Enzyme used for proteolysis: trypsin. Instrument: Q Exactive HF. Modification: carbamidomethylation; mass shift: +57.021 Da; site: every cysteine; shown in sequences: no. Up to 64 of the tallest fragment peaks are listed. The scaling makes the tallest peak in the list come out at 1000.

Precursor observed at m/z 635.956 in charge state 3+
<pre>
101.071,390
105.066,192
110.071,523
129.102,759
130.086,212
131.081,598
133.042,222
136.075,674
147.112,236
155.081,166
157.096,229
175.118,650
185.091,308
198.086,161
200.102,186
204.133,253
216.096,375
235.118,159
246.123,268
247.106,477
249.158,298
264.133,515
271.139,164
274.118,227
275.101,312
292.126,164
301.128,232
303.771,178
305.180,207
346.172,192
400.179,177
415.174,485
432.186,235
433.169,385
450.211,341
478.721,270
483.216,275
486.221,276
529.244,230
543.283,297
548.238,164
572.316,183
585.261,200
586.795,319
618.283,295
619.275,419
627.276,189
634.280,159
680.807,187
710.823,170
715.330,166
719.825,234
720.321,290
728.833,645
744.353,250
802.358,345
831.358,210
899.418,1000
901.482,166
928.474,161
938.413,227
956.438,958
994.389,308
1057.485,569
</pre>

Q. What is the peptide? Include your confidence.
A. QYGTPSSQTGPSGDHTTGK
Estimated confidence: confident
Could also be: n/a

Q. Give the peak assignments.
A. 101.071 [a1] | 110.071 [Imm-H] | 129.102 [y1-H2O] | 130.086 [y1-NH3] | 136.075 [Imm-Y] | 147.112 [y1] | 155.081 [int(GP)] | 157.096 [int(PS-CO)] | 185.091 [int(PS)] | 198.086 [int(SQ-H2O)] | 204.133 [y2] | 216.096 [int(SQ)] | 264.133 [a2] | 274.118 [b2-H2O] | 275.101 [b2-NH3] | 292.126 [b2] | 305.180 [y3] | 400.179 [int(PSSQ)] | 432.186 [b4-H2O] | 433.169 [b4-NH3] | 450.211 [y9²⁺] | 478.721 [y10²⁺] | 529.244 [y11²⁺] | 543.283 [y5] | 634.280 [b6] | 715.330 [y7] | 719.825 [y15-H2O²⁺] | 720.321 [y15-NH3²⁺] | 728.833 [y15²⁺] | 802.358 [y8] | 831.358 [b8-H2O] | 899.418 [y9] | 938.413 [y10-H2O] | 956.438 [y10] | 1057.485 [y11]

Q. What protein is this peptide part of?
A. MAM and LDL-receptor class A domain-containing protein 2-like (LOC116289314, A0A6P8HHH5, Actinia tenebrosa), residues 450 to 468.